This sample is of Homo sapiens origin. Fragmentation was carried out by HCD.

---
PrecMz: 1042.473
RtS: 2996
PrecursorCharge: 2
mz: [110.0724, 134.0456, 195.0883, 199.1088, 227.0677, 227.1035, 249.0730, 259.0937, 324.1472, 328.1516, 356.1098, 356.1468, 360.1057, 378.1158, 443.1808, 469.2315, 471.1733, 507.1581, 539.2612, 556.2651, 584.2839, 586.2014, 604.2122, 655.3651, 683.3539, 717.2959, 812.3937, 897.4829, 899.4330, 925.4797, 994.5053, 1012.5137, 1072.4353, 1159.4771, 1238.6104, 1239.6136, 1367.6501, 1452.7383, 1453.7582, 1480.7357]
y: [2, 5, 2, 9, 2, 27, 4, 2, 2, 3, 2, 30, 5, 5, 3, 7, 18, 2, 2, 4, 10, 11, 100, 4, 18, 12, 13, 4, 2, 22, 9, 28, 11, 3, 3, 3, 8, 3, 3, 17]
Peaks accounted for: 604.21 is y5; 356.15 is int(PEE); 1012.51 is b9; 227.10 is int(PE); 925.48 is b8; 683.35 is b6; 471.17 is int(PEED); 1480.74 is b13; 812.39 is b7; 717.30 is y6; 586.20 is y5-H2O; 1072.44 is y9; 584.28 is b5; 994.51 is b9-H2O; 199.11 is int(PE-CO); 1367.65 is b12; 469.23 is int(PEEL); 378.12 is y3; 360.11 is y3-H2O; 134.05 is y1; 897.48 is a8; 249.07 is y2; 1159.48 is y10; 443.18 is int(SPEE); 1452.74 is a13; 1239.61 is b11 isotope; 1238.61 is b11; 259.09 is int(EE); 324.15 is b3-H2O; 195.09 is b2; 110.07 is Imm-H; 507.16 is y4
Peptide call: HGFELVELSPEELPEEDD (confidence 0.99)
Modified residues: none
Monoisotopic mass: 2082.9270 Da
Taxon: Homo sapiens
Residues the ladder does not order: H1-G2, F3-L5, P10-E11